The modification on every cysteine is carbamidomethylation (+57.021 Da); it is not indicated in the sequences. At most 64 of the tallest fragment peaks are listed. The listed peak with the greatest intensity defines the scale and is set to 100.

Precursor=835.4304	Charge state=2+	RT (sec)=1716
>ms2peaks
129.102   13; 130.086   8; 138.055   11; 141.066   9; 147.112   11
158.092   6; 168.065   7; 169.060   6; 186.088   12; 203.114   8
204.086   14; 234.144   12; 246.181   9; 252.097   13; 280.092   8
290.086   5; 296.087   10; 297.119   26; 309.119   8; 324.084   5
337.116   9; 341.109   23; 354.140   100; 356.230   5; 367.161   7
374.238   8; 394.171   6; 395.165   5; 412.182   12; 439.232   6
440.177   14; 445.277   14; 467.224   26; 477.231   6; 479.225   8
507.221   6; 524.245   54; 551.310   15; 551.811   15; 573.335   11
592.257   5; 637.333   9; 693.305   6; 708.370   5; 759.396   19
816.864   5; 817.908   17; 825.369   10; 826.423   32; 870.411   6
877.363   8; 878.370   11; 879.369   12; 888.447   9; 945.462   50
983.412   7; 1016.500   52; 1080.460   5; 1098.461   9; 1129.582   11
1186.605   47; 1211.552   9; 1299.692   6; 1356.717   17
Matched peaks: no assignments
Peptide candidates: none found
Precursor neutral mass: 1668.846 Da

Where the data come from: Source species: Homo sapiens. Recorded for this sample: strain: HepG2; material: cell lysate; genotype: stable expression of FLAG-tagged CAD; treatment: pull-down with bait FLAG-CAD; extract: anti-FLAG M2 affinity purification, on-bead tryptic digest. For digestion, trypsin was used. Setup: Q Exactive, HCD.